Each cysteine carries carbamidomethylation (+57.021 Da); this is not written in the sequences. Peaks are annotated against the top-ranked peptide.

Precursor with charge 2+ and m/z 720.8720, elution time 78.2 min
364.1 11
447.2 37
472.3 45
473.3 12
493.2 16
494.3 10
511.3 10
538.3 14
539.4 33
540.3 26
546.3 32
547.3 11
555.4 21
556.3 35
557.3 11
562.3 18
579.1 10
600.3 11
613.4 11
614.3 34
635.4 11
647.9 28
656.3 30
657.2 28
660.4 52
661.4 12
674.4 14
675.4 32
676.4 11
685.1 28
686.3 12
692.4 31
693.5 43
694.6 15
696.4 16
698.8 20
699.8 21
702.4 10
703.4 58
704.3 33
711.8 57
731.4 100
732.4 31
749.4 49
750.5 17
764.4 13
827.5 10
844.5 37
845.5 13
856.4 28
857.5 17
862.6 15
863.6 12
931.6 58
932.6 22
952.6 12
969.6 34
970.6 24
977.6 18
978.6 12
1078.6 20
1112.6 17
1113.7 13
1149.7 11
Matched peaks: [(472.3, "y4"), (635.4, "y5"), (692.4, "y6"), (749.4, "y7"), (862.6, "y8"), (1112.6, "y10"), (613.4, "y11^2"), (969.6, "b9"), (562.3, "b5-17"), (731.4, "b7-18"), (674.4, "b6-18 or y6-18"), (675.4, "b6-17 or y6-17"), (711.8, "p-18^2"), (473.3, "y4 isotope"), (732.4, "b7-18 isotope"), (750.5, "y7 isotope"), (970.6, "b9 isotope"), (1113.7, "y10 isotope")]
Rank 1: NTLSYLGGYPEVK
Match confidence: 99%
Alternatives: none close
Modifications: none | Molecular formula: C66H101N15O21 | Precursor error: -0.1 ppm | Cleavages seen: 7 of 12 | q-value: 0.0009 | Protein: Peptidase (HNR31_000152, A0A7W0BXB6) | Organism: Thermaerobacillus caldiproteolyticus

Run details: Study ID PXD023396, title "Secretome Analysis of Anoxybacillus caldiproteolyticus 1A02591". Taxonomy: Thermaerobacillus caldiproteolyticus. Secreted proteases of a thermophilic deep-sea hydrothermal vent bacterium were surveyed to understand its role in organic nitrogen degradation. The strain was grown in casein medium and the culture supernatant proteome was analysed in a single run. The sample: strain: 1A02591; material: culture supernatant (secretome); medium: casein medium (0.3% casein, 0.2% yeast extract, artificial seawater, pH 7.5); time: 12 h growth at 55°C; extract: TCA/acetone precipitated proteins, trypsin digest; genome: JAEILW000000000. Digestion was done with trypsin. Mass spectrometer LTQ Orbitrap Elite, fragmentation CID. Fragments were measured at unit resolution, so match them within 0.5 m/z.